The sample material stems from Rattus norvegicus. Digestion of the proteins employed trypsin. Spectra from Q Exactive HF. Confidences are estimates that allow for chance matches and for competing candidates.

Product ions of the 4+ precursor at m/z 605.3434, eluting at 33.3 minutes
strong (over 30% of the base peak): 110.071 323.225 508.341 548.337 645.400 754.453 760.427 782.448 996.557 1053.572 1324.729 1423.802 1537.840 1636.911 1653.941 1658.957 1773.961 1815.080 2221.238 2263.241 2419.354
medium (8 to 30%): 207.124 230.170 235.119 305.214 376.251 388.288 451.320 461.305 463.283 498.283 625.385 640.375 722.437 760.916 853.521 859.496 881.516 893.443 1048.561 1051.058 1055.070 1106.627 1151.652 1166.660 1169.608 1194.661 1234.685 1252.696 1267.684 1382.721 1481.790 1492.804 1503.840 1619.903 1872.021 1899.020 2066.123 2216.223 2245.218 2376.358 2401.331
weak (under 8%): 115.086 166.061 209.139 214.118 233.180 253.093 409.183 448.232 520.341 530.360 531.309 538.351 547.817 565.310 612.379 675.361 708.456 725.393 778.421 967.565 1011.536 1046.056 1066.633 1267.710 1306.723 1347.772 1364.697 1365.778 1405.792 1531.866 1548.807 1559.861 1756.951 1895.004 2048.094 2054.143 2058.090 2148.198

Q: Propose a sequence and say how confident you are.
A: DK(+304.21)PHVNVGTIGHVDHGK(+304.21) [high]

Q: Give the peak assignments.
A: 548.337 b2 | 110.071 immonium H | 508.341 y2 | 782.448 b4 | 1537.840 y12 | 754.453 a4 | 760.427 y4 | 1423.802 y11 | 1053.572 y7 | 1773.961 b14 | 1636.911 y13 | 1324.729 y10 | 996.557 y6 | 235.119 int(PH) | 859.496 y5 | 305.214 whole tag | 451.320 y1 | 853.521 a5 | 207.124 int(PH-CO) | 881.516 b5 | 1234.685 b9-H2O | 1252.696 b9 | 498.283 b6++ | 1166.660 y8 | 1151.652 b8 | 760.916 y12-NH3++ | 1306.723 y10-H2O | 1559.861 b12 | 1365.778 b10 | 520.341 a2 | 1531.866 a12 | 1267.710 y9 | 448.232 int(PHVN) | 531.309 b2-NH3 | 547.817 b7++ | 530.360 int(K(+304.21)P) | 1347.772 b10-H2O | 214.118 int(VN) | 253.093 int(DH) | 409.183 int(GHVD)

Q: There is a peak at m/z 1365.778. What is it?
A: Ion: b10. m/z: 1365.778. Corresponds to the first 10 residues (DKPHVNVGTI), charge 1+.

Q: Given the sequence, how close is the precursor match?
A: The calculated value is m/z 605.3429, and the resulting error is +0.8 ppm.